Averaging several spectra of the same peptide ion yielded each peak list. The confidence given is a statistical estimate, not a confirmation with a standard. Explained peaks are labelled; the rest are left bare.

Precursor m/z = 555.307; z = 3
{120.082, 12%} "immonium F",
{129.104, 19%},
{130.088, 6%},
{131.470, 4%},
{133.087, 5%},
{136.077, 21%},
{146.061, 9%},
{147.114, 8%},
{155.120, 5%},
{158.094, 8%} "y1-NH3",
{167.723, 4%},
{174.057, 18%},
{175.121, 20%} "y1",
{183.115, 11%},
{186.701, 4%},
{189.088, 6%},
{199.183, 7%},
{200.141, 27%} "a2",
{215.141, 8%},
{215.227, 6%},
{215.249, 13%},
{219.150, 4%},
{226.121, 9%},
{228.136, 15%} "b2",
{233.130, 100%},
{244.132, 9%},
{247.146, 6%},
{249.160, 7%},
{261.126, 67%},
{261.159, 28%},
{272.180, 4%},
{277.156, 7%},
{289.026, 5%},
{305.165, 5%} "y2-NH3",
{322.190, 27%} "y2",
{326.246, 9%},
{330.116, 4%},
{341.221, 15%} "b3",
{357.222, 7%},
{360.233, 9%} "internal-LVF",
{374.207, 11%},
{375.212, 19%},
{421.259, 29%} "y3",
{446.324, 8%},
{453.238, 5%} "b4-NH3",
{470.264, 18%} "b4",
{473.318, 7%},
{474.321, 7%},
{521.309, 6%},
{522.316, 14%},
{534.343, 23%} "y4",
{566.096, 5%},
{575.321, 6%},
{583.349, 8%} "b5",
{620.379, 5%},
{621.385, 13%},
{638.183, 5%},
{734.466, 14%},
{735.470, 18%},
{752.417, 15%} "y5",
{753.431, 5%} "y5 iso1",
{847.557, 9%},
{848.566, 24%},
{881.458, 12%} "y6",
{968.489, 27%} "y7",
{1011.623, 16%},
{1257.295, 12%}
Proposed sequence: NLLEILSEW(+31.99)LVFR
Confidence: 0.99
Modified residues: dioxidation on W9; Formula: C78H122N18O22; Calculated mass: 1662.8981 Da; From protein: DNA topoisomerase 4 subunit A (parC, P0AFI2)

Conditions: The sample was sourced from Escherichia coli. Acquired with HCD fragmentation.